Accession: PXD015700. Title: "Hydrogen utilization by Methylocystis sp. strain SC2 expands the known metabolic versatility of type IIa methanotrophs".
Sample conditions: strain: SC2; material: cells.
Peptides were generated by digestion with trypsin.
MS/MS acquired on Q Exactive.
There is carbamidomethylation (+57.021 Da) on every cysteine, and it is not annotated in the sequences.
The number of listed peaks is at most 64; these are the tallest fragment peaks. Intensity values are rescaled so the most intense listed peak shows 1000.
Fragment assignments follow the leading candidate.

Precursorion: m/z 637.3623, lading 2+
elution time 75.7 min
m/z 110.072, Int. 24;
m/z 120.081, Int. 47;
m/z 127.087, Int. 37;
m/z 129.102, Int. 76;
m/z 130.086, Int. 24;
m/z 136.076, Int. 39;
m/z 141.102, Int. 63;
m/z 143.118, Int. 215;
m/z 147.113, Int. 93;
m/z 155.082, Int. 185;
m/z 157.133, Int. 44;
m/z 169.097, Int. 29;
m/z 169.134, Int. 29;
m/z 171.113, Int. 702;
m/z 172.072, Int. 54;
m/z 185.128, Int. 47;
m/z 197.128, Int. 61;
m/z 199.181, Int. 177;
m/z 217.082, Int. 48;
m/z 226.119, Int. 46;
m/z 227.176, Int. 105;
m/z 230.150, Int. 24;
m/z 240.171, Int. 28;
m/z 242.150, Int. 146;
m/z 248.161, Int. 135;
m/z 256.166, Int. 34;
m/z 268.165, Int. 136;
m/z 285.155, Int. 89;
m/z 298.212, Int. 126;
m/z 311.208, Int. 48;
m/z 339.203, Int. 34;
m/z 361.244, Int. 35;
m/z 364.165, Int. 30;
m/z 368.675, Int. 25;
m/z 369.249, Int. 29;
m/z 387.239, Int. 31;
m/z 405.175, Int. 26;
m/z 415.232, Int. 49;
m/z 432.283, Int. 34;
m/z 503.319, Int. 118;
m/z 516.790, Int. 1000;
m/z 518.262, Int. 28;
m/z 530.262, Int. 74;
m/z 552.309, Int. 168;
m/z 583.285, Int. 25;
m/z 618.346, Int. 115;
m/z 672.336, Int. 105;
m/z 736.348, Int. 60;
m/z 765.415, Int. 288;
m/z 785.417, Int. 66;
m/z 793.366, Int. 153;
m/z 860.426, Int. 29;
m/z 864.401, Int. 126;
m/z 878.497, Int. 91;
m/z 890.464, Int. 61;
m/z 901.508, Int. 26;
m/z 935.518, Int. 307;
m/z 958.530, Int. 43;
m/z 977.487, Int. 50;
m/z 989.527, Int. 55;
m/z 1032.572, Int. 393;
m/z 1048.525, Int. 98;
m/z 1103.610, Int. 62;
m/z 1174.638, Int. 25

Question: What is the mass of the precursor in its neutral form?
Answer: A neutral mass of 1272.710 Da follows from (m/z − 1.00728) × 2.

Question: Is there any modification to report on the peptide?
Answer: No modification to report.

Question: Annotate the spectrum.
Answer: 516.790 -> y10^2, 171.113 -> b2, 1032.572 -> y10, 935.518 -> y9, 765.415 -> y7, 143.118 -> a2, 155.082 -> internal PG, 552.309 -> y11^2, 242.150 -> b3, 268.165 -> internal PGL, 248.161 -> y2, 503.319 -> y5, 618.346 -> y6, 147.113 -> y1, 878.497 -> y8, 129.102 -> y1-H2O, 530.262 -> internal PGLFD, 141.102 -> internal AP-CO, 1103.610 -> y11, 415.232 -> internal PGLF, 311.208 -> a4, 185.128 -> internal AI, 120.081 -> immonium F, 226.119 -> internal APG, 157.133 -> internal AI-CO, 127.087 -> internal PG-CO, 361.244 -> y3, 256.166 -> internal AAI, 339.203 -> b4, 432.283 -> y4, 169.097 -> internal AP, 405.175 -> internal FDAA, 1174.638 -> y12, 230.150 -> y2-H2O, 130.086 -> y1-NH3

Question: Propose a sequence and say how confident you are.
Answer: VAAPGLFDAAITK 0.99
Looks chimeric with: LIALAGPFQCGK [z=2] - 227.176 -> b2, 298.212 -> b3, 364.165 -> y3, 736.348 -> y6, 793.366 -> y7, 864.401 -> y8, 977.487 -> y9, 1048.525 -> y10